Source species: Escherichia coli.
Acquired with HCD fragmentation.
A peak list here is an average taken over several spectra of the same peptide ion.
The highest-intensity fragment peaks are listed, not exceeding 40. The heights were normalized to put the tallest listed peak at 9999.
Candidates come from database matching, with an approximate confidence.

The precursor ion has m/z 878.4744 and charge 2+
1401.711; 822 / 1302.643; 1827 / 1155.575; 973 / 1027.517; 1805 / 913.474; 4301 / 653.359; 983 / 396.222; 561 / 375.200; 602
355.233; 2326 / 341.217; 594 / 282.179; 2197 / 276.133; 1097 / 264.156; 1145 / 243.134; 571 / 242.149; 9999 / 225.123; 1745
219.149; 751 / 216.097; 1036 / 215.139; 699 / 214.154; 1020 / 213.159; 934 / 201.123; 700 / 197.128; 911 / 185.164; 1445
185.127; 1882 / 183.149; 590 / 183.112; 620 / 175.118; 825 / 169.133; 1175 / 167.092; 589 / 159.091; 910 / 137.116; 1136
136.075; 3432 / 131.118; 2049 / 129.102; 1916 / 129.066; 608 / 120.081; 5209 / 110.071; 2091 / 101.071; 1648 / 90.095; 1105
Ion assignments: y1 +R(+10.01) = 185.127, y2 +P = 282.179, y3 +N = 396.222, y6 +GSL = 653.359, y8 +PY = 913.474, y9 +N = 1027.517, y10 +Q = 1155.575, y11 +F = 1302.643, y12 +V = 1401.711, b2 +IQ = 242.149, b3 +I = 355.233, b2-17 = 225.123, a2 = 214.154, internal-SL-18 = 183.112, internal-IV-28 = 185.164, internal-SL = 201.123, internal-IV = 213.159, internal-FQ = 276.133, internal-QIV = 341.217, internal-VFQ = 375.200, imm Q = 101.071, imm F = 120.081, imm Y = 136.075
Sequence: IQIVFQNPYGSLNPR(+10.01)
Match confidence: 0.99
Backbone bonds with an ion: 10 of 14; From protein: Dipeptide transport ATP-binding protein DppF (dppF, P37313); Location: 101-115; Order not shown by the fragments: I1-Q2, P8-Y9, G10-L12